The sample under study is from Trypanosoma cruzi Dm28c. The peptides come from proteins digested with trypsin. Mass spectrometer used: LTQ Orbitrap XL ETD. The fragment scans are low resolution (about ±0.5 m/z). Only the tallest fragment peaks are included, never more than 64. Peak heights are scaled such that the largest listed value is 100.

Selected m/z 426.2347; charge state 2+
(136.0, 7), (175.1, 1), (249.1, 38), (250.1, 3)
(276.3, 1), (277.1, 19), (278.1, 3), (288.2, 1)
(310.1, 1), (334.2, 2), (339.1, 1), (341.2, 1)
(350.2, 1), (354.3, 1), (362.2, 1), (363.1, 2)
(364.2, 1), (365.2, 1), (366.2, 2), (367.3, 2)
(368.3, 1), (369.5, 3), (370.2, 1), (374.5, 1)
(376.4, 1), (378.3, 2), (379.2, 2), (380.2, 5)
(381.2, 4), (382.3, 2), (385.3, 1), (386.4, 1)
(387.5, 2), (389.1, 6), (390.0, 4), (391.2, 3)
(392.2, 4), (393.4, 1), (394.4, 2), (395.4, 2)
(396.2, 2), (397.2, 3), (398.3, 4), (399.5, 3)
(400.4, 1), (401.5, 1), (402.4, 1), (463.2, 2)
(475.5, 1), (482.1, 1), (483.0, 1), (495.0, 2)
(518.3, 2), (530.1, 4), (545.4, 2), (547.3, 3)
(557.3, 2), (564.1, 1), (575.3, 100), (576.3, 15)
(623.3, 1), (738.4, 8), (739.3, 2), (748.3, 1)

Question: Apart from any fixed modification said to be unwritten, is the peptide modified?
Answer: No, nothing to report.

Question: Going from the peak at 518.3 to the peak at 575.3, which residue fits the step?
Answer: The residue matching the gap of 57.0 is glycine (G), residue mass 57.0.

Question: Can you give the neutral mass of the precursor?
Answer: With 1.00728 as the proton mass, (m/z − 1.00728) × 2 = 850.455 Da.

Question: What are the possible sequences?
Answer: LYGETLR
How sure: confident, 99%

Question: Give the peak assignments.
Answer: 518.3 y4, 575.3 y5, 738.4 y6, 277.1 b2, 249.1 a2, 136.0 imm(Y), 576.3 y5 M+1, 739.3 y6 M+1

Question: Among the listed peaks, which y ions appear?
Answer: y4, y5 and y6.

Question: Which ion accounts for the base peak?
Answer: The annotation at m/z 575.3 is y5, which stands for the last 5 residues (GETLR), charge 1+.

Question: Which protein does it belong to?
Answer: Uncharacterized protein (TCDM_08956, V5BFM4), residues 176 to 182.